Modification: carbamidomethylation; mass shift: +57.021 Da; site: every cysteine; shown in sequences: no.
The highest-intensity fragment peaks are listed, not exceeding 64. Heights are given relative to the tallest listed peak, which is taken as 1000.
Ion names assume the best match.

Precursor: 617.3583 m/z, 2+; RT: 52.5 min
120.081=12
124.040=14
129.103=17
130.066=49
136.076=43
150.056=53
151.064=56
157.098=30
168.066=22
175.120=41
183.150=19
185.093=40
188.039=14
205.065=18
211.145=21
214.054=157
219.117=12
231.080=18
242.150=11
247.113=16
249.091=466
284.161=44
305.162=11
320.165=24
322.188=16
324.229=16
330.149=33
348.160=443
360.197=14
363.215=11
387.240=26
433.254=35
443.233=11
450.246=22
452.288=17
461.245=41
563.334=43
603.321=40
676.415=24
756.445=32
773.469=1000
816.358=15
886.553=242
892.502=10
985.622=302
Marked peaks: immonium F 120.081, y1 175.120, int(LP-CO) 183.150, b2-CH4SO 185.093, int(LP) 211.145, int(M[Oxidation]V-CO) 219.117, b2-H2O 231.080, int(IQ) 242.150, int(M[Oxidation]V) 247.113, b2 249.091, b3-CH4SO 284.161, y2-NH3 305.162, a3 320.165, y2 322.188, int(LPI) 324.229, b3-H2O 330.149, b3 348.160, int(M[Oxidation]VL) 360.197, y6++ 387.240, b4-H2O 443.233, y3 450.246, int(PIIQ) 452.288, b4 461.245, y4 563.334, y5 676.415, y6-NH3 756.445, y6 773.469, y7 886.553, y8 985.622
Best match: TM[Oxidation]VLPIIQFR (99%)
Modified residues: oxidation on M2
Formula: C57H96N14O14S
Precursor error: +5.6 ppm
Explained intensity: 84%
Bond coverage: 8 of 9
Protein match: DCC-interacting protein 13-beta (APPL2, Q8NEU8)
Residues: 110-119
Organism: Homo sapiens
Measured neutral mass: 1232.702 Da
Order not fixed by the main ion series: T1-M2

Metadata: This one is from Homo sapiens. For these spectra the fragmentation method was HCD.